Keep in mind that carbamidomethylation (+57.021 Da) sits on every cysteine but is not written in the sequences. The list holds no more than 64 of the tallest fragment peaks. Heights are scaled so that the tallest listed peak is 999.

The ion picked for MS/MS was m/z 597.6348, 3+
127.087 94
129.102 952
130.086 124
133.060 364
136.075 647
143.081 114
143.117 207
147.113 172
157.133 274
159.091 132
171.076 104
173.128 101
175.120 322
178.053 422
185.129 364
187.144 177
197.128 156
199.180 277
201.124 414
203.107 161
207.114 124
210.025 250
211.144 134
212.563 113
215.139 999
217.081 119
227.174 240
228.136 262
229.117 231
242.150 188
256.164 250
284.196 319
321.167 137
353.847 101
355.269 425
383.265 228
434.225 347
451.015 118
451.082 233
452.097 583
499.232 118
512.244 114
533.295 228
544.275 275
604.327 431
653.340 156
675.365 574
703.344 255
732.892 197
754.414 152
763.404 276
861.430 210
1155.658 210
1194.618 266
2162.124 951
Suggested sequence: QIAFENLNDAAAVASEK
P(correct): 99%
PTMs: none; Mass error: -1.2 ppm; Explained intensity: 23%; Residues whose order the peaks leave open: Q1-I2, A3-N6, L7-N8, D9-A10, A14-E16
Assignments:
* 129.102 = y(1)-H2O+
* 130.086 = y(1)-NH3+
* 147.113 = y(1)+
* 242.150 = b(2)+
* 434.225 = y(4)+
* 533.295 = y(5)+
* 604.327 = y(6)+
* 675.365 = y(7)+
* 703.344 = b(6)+
* 861.430 = y(9)+

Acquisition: The sample comes from Arabidopsis thaliana. Conditions of this sample: material: seedlings; time: 14 days; extract: anti-GFP co-immunoprecipitate. Digestion enzyme: trypsin. The peptides were measured on Q Exactive. Fragments with a clear isotope pattern were recalculated as singly charged ions.